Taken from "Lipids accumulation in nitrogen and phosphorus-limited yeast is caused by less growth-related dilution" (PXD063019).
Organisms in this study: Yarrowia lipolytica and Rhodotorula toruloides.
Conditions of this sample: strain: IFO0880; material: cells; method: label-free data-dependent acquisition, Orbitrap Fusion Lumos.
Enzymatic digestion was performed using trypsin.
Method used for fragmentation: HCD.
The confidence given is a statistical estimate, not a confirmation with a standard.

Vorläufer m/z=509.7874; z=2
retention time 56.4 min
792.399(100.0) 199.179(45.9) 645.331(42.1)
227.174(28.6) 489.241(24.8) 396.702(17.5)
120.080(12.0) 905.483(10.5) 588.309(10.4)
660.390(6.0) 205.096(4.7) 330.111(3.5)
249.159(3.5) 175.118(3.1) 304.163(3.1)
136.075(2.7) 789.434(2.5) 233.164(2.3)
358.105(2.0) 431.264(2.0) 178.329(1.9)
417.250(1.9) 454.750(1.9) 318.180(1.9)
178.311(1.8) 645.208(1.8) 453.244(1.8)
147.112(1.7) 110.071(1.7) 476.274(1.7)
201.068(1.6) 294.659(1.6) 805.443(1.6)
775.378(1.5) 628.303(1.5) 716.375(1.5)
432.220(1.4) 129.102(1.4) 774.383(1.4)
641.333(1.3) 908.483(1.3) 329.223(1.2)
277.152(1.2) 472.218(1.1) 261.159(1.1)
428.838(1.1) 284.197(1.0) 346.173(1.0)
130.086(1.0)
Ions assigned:
175.118: y1
304.163: y2
432.220: y3
489.241: y4
588.309: y5
294.659: y5++
645.331: y6
792.399: y7
396.702: y7++
905.483: y8
453.244: y8++
227.174: b2
431.264: b4
472.218: y4-NH3
628.303: y6-NH3
774.383: y7-H2O
775.378: y7-NH3
199.179: a2
205.096: FG internal
233.164: LF-CO internal
261.159: LF internal
318.180: LFG internal
417.250: LFGV internal
120.080: imm(F)
Leading candidate: LLFGVGQER
Estimated probability: 99%
Modified residues: none | Formula: C46H75N13O13 | Monoisotopic mass: 1017.5607 Da | Precursor error: -0.5 ppm | Backbone bonds with an ion: 8 of 8 | Neutral mass: 1017.560 Da | Stretches of unproven order: none